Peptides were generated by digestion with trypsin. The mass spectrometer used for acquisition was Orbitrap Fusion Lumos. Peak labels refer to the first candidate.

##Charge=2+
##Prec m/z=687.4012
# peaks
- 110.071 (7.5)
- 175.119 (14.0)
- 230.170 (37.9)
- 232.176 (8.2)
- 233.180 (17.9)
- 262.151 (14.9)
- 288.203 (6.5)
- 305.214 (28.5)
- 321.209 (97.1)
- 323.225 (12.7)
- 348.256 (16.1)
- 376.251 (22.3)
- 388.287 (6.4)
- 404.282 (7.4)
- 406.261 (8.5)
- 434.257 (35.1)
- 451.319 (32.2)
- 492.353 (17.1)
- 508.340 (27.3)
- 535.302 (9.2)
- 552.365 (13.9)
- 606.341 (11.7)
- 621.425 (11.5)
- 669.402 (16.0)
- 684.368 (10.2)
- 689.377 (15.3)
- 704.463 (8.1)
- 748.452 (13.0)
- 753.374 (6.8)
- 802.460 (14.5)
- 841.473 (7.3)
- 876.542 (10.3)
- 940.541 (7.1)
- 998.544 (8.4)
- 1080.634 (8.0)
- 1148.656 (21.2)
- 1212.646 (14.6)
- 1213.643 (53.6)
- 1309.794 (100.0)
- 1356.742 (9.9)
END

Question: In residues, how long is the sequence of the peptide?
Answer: The peptide is 7 residues long.

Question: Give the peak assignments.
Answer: {"305.214": "tag ion", "406.261": "a1+", "434.257": "b1+", "451.319": "y1+", "508.340": "y2+", "535.302": "b2+", "606.341": "b3+", "621.425": "y3+", "689.377": "b4-CH4SO+", "704.463": "y4-CH4SO+", "753.374": "b4+", "802.460": "b5-CH4SO+", "876.542": "y6-CH4SO+", "940.541": "y6+"}

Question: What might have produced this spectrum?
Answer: [+304.2071]-ETAM[+15.9949]IGK[+304.2071] (99%)

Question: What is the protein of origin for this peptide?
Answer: Striatin (Strn, O55106), residues 215 to 221.

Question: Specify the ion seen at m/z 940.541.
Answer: m/z 940.541 is y6+: the last 6 residues (TAMIGK), charge 1+.

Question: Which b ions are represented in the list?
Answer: b1, b2, b3 and b4.